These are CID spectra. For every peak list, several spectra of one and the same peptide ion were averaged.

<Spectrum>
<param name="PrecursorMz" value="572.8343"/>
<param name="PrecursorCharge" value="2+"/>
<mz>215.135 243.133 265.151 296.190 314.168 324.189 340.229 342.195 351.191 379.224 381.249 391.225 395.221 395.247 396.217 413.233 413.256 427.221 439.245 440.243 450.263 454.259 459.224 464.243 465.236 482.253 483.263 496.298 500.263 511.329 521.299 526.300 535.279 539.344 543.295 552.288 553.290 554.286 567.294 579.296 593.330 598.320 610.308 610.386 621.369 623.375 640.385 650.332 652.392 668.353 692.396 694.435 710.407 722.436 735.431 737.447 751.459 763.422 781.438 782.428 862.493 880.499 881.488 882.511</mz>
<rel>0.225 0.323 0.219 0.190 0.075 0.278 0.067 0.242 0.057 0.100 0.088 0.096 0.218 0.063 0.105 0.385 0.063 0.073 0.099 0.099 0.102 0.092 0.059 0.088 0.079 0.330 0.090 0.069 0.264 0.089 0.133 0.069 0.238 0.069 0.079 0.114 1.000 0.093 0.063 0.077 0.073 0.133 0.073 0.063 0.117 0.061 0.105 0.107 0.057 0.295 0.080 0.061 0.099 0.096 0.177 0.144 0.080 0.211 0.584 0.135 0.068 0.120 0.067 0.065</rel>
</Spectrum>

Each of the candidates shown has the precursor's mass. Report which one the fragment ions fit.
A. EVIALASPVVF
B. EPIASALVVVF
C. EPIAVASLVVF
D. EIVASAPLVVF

The answer is D. A count of matched b and y ions gives 5 for A, 3 for B, 4 for C and 8 for D.

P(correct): 99%
Fragment assignments: y2 +VF (265.151), b2 +EI (243.133), b3 +V (342.195), b4 +A (413.233), b5 +S (500.263), b7 +AP (668.353), b8 +L (781.438), b9 +V (880.499), b3-H2O (324.189), b4-H2O (395.221), b5-H2O (482.253), b6-H2O (553.290), b7-H2O (650.332), b8-H2O (763.422), b9-H2O (862.493), a2 (215.135), internal APLV (381.249), b5-H2O iso1 (483.263), b6-H2O iso1 (554.286), b9 iso1 (881.488)